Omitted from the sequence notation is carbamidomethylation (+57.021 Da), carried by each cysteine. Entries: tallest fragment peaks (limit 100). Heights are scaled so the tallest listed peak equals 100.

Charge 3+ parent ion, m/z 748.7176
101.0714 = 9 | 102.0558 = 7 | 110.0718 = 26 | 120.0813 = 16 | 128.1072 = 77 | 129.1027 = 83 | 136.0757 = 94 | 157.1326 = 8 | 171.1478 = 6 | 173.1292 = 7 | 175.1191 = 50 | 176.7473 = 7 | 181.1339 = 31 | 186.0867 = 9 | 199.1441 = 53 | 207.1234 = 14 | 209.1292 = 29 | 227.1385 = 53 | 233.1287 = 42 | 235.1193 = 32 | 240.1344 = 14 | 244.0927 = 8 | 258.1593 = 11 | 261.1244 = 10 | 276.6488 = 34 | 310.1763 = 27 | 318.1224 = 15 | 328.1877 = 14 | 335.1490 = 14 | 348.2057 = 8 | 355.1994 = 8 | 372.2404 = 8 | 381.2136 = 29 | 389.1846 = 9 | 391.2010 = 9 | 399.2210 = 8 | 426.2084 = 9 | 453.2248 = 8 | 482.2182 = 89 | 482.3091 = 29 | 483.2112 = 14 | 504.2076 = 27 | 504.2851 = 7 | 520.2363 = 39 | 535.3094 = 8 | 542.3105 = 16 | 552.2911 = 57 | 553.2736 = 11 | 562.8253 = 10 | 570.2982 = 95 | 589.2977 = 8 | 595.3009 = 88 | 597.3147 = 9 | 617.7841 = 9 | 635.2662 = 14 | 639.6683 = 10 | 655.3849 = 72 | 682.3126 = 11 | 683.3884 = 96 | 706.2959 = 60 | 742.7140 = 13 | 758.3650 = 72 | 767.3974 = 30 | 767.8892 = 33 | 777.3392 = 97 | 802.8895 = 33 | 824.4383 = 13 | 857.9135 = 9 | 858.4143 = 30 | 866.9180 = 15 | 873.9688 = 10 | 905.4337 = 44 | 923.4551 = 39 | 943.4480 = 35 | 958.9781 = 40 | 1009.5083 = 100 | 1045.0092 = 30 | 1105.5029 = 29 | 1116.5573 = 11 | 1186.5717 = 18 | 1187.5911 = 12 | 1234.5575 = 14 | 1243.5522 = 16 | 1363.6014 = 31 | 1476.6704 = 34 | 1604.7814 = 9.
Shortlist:
#1 [Acetyl]-LATALQKLEEAEKAADESER [likely, 80%]
Precursor neutral mass: 2243.131 Da
Ions assigned:
101.0714: imm Q
102.0558: imm E
128.1072: a1
175.1191: y1
199.1441: a2
209.1292: b2-H2O
227.1385: b2
310.1763: b3-H2O
328.1877: b3
381.2136: b4-H2O
391.2010: y3
399.2210: b4
453.2248: y8(2+)
520.2363: y4
597.3147: b11-NH3(2+)
617.7841: y11(2+)
635.2662: y5
682.3126: y12(2+)
706.2959: y6
742.7140: precursor-H2O(3+)
777.3392: y7
802.8895: y14(2+)
857.9135: y15-H2O(2+)
858.4143: y15-NH3(2+)
866.9180: y15(2+)
905.4337: y8
923.4551: y16(2+)
958.9781: y17(2+)
1009.5083: y18(2+)
1045.0092: y19(2+)
1105.5029: y10
1234.5575: y11
1363.6014: y12
1476.6704: y13
1604.7814: y14

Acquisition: The origin of the sample is Homo sapiens. Recorded for this sample: run type: fraction series; material: kidney cortex biopsy, pooled; fraction: gel slice 17. The protease here was trypsin. Instrument | Q Exactive HF.